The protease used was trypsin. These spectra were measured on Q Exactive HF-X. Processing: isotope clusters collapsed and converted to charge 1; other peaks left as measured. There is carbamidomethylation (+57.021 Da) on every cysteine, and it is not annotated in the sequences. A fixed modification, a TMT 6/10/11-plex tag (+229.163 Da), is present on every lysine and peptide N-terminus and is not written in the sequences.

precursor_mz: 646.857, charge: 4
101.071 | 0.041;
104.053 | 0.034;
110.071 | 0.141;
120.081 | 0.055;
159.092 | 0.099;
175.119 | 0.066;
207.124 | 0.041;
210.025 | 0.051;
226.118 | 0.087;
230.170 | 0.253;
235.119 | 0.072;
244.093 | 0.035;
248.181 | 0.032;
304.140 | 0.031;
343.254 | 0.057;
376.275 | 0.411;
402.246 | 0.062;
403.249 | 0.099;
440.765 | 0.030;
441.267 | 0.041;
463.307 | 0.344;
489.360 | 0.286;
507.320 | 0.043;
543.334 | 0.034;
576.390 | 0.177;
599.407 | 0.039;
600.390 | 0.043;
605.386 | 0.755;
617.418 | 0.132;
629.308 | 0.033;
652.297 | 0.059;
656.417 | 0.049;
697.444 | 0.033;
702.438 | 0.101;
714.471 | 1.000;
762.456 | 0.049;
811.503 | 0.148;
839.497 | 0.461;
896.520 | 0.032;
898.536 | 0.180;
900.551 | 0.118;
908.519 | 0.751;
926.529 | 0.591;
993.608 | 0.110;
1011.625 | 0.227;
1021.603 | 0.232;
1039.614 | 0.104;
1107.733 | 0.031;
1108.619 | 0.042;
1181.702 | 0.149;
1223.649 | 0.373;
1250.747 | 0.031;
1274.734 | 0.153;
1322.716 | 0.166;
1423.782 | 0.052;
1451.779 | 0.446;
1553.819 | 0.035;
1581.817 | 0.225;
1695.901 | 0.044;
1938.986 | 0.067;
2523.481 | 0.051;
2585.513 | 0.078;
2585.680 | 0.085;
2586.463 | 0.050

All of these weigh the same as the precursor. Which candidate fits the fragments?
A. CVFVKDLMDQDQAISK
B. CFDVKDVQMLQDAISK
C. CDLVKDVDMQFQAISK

B
Matched fragment ions of the b and y series: 3 for A, 9 for B and 3 for C.

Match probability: 0.99
Marked peaks: y12-H2O^2 at 908.519, y1 at 376.275, b6 at 1223.649, y2 at 463.307, whole tag at 230.170, b9 at 1581.817, y3 at 576.390, b7 at 1322.716, b3 at 652.297, imm F at 120.081, y5 at 762.456, b5 at 1108.619, imm Q at 101.071, a9 at 1553.819, imm M at 104.053